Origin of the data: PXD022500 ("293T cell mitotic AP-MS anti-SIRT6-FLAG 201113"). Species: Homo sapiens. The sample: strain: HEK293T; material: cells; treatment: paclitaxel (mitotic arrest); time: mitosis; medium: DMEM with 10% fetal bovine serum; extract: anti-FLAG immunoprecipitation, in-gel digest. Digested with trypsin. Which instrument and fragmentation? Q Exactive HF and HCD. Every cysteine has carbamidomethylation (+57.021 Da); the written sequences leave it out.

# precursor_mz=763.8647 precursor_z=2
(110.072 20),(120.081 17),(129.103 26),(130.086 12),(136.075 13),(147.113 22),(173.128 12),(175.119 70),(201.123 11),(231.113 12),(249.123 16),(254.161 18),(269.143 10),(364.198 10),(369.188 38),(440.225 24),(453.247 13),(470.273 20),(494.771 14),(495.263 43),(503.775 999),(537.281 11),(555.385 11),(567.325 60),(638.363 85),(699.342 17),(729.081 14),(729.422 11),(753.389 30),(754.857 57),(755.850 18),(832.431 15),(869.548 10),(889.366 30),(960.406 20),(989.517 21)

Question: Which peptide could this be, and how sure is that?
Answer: EFEDPRDAPPPTR [99%]

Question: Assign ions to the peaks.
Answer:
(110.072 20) ?,(120.081 17) Imm-F,(129.103 26) ?,(130.086 12) ?,(136.075 13) ?,(147.113 22) ?,(173.128 12) ?,(175.119 70) y1,(201.123 11) ?,(231.113 12) ?,(249.123 16) a2,(254.161 18) internal-PR,(269.143 10) ?,(364.198 10) ?,(369.188 38) internal-DPR,(440.225 24) internal-PRDA,(453.247 13) y4-NH3,(470.273 20) y4,(494.771 14) y9-H2O^2+,(495.263 43) y9-NH3^2+,(503.775 999) y9^2+,(537.281 11) internal-PRDAP,(555.385 11) ?,(567.325 60) y5,(638.363 85) y6,(699.342 17) y12^2+,(729.081 14) ?,(729.422 11) ?,(753.389 30) y7,(754.857 57) precursor-H2O^2+,(755.850 18) ?,(832.431 15) ?,(869.548 10) ?,(889.366 30) b7,(960.406 20) b8,(989.517 21) y9-NH3

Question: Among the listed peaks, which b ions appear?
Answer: b7 and b8.

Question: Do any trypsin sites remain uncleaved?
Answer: The peptide has 1, after R6.

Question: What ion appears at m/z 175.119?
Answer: m/z 175.119 is due to y1, that is, the last residue (R), charge 1+.